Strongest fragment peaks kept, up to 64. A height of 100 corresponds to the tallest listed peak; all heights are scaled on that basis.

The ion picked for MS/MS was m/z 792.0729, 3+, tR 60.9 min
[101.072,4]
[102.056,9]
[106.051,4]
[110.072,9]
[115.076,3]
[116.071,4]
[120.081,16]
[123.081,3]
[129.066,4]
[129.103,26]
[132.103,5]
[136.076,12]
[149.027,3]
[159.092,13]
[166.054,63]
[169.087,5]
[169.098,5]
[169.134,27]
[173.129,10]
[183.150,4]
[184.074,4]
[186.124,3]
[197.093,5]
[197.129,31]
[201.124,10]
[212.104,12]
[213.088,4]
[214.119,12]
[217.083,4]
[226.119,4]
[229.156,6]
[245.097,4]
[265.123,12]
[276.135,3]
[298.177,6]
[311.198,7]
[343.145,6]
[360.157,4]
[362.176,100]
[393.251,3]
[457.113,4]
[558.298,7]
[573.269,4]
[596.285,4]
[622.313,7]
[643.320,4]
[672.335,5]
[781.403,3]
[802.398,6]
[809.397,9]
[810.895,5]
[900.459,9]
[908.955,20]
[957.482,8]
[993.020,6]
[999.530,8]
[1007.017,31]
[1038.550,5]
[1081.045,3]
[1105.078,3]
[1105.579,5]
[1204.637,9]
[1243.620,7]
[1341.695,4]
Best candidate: VNPDFVHPDARSPTSPVPVPVM[Oxidation]
Confidence: 90%
Alternative assignments: none in contention
Elemental formula: C106H164N28O32S
Intensity explained: 67%
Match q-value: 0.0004
Precursor neutral mass: 2373.197 Da
Residues the ladder does not order: V1-N2, P3-F5, P8-S15, P16-V17
Fragment matches: y1-CH4SO+ 102.06, immonium H 110.07, immonium F 120.08, y1+ 166.05, internal PV-CO 169.13, a2+ 186.12, b2-NH3+ 197.09, internal PV 197.13, y2-CH4SO+ 201.12, internal NP 212.10, internal PD 213.09, b2+ 214.12, y2+ 265.12, y3-CH4SO+ 298.18, internal PDF 360.16, y3+ 362.18, internal PVPV 393.25, y5+ 558.30, b5+ 573.27, internal PDFVH 596.29, b6+ 672.34, a7+ 781.40, b7+ 809.40, b15++ 810.90, b17++ 908.96, b18++ 957.48, b19++ 1007.02, y20++ 1081.05, b21++ 1105.08, b21++ isotope 1105.58

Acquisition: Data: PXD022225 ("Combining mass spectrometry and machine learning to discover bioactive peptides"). The origin of the sample is Mus musculus. Experimental condition: material: brain; strain: C57BL/KS; genotype: Lepr db/+; health: lean control; time: age 15 weeks. Protease: none. Fragmentation method: HCD.